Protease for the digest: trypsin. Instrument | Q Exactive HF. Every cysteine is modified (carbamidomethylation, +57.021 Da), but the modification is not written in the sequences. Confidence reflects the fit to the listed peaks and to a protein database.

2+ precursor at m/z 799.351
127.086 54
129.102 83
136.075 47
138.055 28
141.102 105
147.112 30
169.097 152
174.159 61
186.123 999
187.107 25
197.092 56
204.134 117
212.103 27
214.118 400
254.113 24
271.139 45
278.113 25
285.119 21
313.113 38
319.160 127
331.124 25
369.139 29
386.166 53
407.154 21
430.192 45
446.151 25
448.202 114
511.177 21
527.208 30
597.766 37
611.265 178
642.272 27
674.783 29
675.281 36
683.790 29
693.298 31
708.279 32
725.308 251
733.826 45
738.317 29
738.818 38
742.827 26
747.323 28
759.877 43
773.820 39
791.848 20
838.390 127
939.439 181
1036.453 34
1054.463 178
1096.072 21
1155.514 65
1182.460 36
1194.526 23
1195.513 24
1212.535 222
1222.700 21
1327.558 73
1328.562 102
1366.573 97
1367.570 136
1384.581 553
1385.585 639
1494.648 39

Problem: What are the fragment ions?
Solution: 147.112 -> y1, 204.134 -> y2, 319.160 -> y3, 448.202 -> y4, 611.265 -> y5, 725.308 -> y6, 838.390 -> y7, 939.439 -> y8, 1054.463 -> y9, 1155.514 -> y10, 1212.535 -> y11, 1327.558 -> y12, 1384.581 -> y13, 214.118 -> b2, 271.139 -> b3, 386.166 -> b4, 129.102 -> y1-H2O, 187.107 -> y2-NH3, 430.192 -> y4-H2O, 708.279 -> y6-NH3, 1036.453 -> y9-H2O, 1194.526 -> y11-H2O, 1195.513 -> y11-NH3, 597.766 -> y11-H2O^2+, 1366.573 -> y13-H2O, 683.790 -> y13-H2O^2+, 197.092 -> b2-NH3, 254.113 -> b3-NH3, 369.139 -> b4-NH3, 527.208 -> b6-NH3, 186.123 -> a2, 278.113 -> int. NY, 331.124 -> int. GDGT, 407.154 -> int. NYE, 136.075 -> immonium Y, 1328.562 -> y12 iso1, 1367.570 -> y13-H2O iso1, 1385.585 -> y13 iso1

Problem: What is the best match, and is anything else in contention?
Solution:
* NVGDGTDTLNYEN(deam)GK (99%)

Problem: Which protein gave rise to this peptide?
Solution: Cell surface protein (C6Y08_02785, A0ABX5D2H3, Lactiplantibacillus pentosus), residues 47 to 61; number of other genes with the same peptide: 2.

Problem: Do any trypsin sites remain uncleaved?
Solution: It has none.

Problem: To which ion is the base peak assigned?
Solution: m/z 186.123 is identified as a2, representing the first 2 residues (NV), charge 1+, minus CO.

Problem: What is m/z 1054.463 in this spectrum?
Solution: The ion y9 gives the peak at m/z 1054.463; it corresponds to the last 9 residues (DTLNYENGK), charge 1+.